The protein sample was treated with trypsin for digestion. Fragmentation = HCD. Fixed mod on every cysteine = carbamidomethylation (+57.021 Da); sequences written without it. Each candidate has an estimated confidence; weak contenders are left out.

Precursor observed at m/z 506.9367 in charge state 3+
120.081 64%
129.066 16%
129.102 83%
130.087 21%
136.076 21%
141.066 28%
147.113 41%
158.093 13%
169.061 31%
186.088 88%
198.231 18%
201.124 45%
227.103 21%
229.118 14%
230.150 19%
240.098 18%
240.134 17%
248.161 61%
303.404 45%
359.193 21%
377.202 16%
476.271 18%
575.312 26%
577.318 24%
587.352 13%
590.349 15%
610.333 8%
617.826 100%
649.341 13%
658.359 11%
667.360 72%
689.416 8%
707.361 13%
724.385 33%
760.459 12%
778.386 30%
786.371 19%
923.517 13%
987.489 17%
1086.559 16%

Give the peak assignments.
120.081 [imm(F)] | 129.102 [y1-H2O] | 130.087 [y1-NH3] | 147.113 [y1] | 158.093 [a2] | 169.061 [b2-NH3] | 186.088 [b2] | 201.124 [int TV] | 229.118 [int VE] | 230.150 [y2-H2O] | 248.161 [y2] | 359.193 [y3-H2O] | 377.202 [y3] | 476.271 [y4] | 577.318 [y5] | 617.826 [y11^2] | 649.341 [b7-NH3] | 658.359 [y12-H2O^2] | 667.360 [y12^2] | 707.361 [y6-NH3] | 724.385 [y6] | 778.386 [b8-NH3]

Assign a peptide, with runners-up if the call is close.
ANVGRPAEFTVETK, probability 99%

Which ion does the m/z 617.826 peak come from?
m/z 617.826 represents y11^2, namely the last 11 residues (GRPAEFTVETK), charge 2+.

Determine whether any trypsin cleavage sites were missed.
Missed sites: 0.